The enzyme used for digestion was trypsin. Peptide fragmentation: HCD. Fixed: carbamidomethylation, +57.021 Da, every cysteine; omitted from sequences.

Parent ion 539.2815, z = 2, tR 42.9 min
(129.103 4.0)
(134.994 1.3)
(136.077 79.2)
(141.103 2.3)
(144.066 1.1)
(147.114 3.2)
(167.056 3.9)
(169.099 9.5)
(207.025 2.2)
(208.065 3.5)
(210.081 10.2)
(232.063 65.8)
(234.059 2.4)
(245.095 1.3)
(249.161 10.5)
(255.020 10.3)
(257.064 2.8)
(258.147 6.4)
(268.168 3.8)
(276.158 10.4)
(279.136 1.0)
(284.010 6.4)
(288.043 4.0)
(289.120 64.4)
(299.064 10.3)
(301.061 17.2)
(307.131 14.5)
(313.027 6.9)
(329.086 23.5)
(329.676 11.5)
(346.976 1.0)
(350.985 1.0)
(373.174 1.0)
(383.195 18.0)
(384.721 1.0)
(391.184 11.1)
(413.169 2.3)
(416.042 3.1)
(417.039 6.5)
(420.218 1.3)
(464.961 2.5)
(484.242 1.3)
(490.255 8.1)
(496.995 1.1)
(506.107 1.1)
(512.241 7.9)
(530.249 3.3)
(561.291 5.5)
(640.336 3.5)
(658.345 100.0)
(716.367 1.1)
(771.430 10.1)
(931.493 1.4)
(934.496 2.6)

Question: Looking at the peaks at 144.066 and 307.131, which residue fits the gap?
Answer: gap=163.065; residue=tyrosine (Y); residue mass=163.063

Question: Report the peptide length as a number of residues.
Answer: A total of 9 residues.

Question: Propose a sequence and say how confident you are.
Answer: [+42.0106]-TYLPAVDEK
Match probability: 99%

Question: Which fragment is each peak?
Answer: 147.11 [y1], 276.16 [y2], 391.18 [y3], 490.26 [y4], 561.29 [y5], 658.35 [y6], 329.68 [y6²⁺], 771.43 [y7], 934.50 [y8], 144.07 [b1], 307.13 [b2], 420.22 [b3], 129.10 [y1-H2O], 258.15 [y2-H2O], 373.17 [y3-H2O], 640.34 [y6-H2O], 289.12 [b2-H2O], 279.14 [a2], 141.10 [PA-CO internal], 169.10 [PA internal], 268.17 [PAV internal], 383.20 [PAVD internal], 512.24 [PAVDE internal], 136.08 [Y immonium]

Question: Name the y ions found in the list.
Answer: y1, y2, y3, y4, y5, y6, y7 and y8.